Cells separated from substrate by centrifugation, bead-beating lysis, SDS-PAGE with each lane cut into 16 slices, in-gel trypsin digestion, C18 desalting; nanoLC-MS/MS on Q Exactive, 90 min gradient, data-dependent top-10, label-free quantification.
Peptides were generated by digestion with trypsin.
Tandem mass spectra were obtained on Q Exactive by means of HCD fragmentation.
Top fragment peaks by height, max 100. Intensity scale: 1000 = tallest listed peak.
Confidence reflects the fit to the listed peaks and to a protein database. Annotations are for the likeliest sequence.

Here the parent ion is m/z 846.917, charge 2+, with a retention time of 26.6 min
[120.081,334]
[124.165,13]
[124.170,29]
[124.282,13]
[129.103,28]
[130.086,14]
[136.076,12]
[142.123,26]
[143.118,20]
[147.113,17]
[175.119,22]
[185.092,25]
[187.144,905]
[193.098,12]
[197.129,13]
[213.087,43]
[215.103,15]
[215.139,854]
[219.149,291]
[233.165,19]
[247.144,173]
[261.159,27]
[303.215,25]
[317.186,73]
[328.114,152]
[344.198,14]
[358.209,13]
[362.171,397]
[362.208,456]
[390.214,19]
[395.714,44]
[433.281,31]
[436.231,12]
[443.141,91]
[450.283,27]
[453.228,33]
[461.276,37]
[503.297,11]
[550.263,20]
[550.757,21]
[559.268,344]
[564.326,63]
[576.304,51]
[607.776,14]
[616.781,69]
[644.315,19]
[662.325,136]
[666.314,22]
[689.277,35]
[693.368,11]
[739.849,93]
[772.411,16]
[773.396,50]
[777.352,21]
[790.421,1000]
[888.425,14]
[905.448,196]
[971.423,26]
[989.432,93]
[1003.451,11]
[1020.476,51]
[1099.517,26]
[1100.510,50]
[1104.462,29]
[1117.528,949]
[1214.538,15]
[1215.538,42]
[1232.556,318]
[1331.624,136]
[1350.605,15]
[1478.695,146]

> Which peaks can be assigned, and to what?
790.421: y6, 1117.528: y9, 187.144: a2, 215.139: b2, 362.208: b3, 362.171: int(FVN[Deamidated]), 559.268: y9^2+, 120.081: F immonium, 1232.556: y10, 219.149: int(FV-CO), 905.448: y7, 247.144: int(FV), 328.114: int(N[Deamidated]PD), 1478.695: y12, 1331.624: y11, 739.849: y12^2+, 443.141: int(N[Deamidated]PDD), 616.781: y10^2+, 564.326: y4, 576.304: b5, 1020.476: y8, 773.396: y6-NH3, 1100.510: y9-NH3, 213.087: int(N[Deamidated]P), 1215.538: y10-NH3, 461.276: b4, 453.228: y7^2+, 433.281: a4, 129.103: y1-H2O, 261.159: int(IF), 450.283: y3, 1099.517: y9-H2O, 185.092: int(N[Deamidated]P-CO), 303.215: y2, 666.314: y11^2+, 550.757: y9-NH3^2+, 550.263: y9-H2O^2+, 233.165: int(IF-CO), 644.315: int(PENFR), 147.113: y1, 772.411: y6-H2O, 215.103: int(VN[Deamidated]), 1214.538: y10-H2O, 344.198: b3-H2O, 888.425: y7-NH3, 607.776: y10-H2O^2+, 130.086: y1-NH3, 197.129: b2-H2O, 693.368: y5, 1003.451: y8-NH3

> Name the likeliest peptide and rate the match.
TIFVN[Deamidated]PDDPENFRK
How sure: 0.99
Could also be: n/a

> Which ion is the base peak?
m/z 790.421 is due to y6, that is, the last 6 residues (PENFRK), charge 1+.